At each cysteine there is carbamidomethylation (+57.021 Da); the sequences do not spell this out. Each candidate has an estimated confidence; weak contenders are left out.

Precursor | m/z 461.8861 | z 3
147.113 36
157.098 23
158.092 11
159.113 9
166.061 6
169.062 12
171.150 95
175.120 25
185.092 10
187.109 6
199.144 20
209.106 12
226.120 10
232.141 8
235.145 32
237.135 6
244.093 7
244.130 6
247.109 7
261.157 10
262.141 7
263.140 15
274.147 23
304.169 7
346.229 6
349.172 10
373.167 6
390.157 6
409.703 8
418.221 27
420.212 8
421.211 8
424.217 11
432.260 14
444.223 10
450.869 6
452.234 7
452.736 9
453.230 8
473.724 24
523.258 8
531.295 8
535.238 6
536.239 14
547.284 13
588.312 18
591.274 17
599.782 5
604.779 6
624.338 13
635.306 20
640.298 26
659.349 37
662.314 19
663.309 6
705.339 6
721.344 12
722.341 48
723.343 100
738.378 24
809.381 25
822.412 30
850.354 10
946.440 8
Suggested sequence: NAH[Oxidation]VHFDDKER
Certainty: high
Other contenders: none in contention
Mods: oxidation on H3; Monoisotopic mass: 1382.6327 Da; Error: +2.7 ppm; Bond coverage: 9 of 10; Order not shown by the fragments: K9-E10
Marked peaks: y1 (175.120), y3 (432.260), y4 (547.284), y4^2+ (274.147), y5 (662.314), y6 (809.381), y7 (946.440), y7^2+ (473.724), y8^2+ (523.258), y8^3+ (349.172), y9^2+ (599.782), y10^2+ (635.306), b6 (722.341), y9-17^2+ (591.274), b2-17 (169.062), a2 (158.092)

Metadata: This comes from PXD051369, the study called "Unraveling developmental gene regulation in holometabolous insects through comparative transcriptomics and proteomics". The sample was taken from Bombyx mori. Sample conditions: material: whole animal; time: pupa, day 3 post-pupation; stage: pupa. Proteolytic enzyme: trypsin. Mass spectrometer Orbitrap Exploris 480, fragmentation HCD.